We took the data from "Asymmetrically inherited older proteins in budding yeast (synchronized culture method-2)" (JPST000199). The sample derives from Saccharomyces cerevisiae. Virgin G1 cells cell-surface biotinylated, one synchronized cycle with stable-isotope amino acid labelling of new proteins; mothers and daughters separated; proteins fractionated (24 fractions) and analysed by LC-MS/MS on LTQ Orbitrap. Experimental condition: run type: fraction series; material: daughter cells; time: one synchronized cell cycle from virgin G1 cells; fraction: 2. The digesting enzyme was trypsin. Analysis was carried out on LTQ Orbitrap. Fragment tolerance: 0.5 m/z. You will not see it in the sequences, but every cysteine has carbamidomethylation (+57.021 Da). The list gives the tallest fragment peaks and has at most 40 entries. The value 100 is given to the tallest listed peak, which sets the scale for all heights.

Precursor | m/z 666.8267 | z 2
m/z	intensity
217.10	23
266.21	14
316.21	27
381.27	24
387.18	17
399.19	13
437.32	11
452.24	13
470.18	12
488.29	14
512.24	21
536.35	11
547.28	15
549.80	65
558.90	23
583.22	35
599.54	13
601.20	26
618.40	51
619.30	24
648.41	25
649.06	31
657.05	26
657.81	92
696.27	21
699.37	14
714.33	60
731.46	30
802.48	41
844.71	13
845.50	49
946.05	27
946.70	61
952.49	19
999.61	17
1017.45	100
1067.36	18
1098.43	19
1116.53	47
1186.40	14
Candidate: SEVATMDFADLK[Label:13C(6)], probability 99%
Chemical formula: C51[13C]6H91N13O21S | Calculated monoisotopic mass: 1331.6374 Da | Mass error: +1.0 ppm | Share of listed intensity explained: 57% | Order not fixed by the main ion series: S1-E2, L11-K12
Fragment ions: y2 at 266.21, y3 at 381.27, y4 at 452.24, y5 at 599.54, y6 at 714.33, y7 at 845.50, y8 at 946.70, y9 at 1017.45, y10 at 1116.53, y10^2 at 558.90, b2 at 217.10, b3 at 316.21, b4 at 387.18, b5 at 488.29, b9 at 952.49, b10 at 1067.36, y9-H2O at 999.61, b5-H2O at 470.18, b6-H2O at 601.20, precursor-H2O^2 at 657.81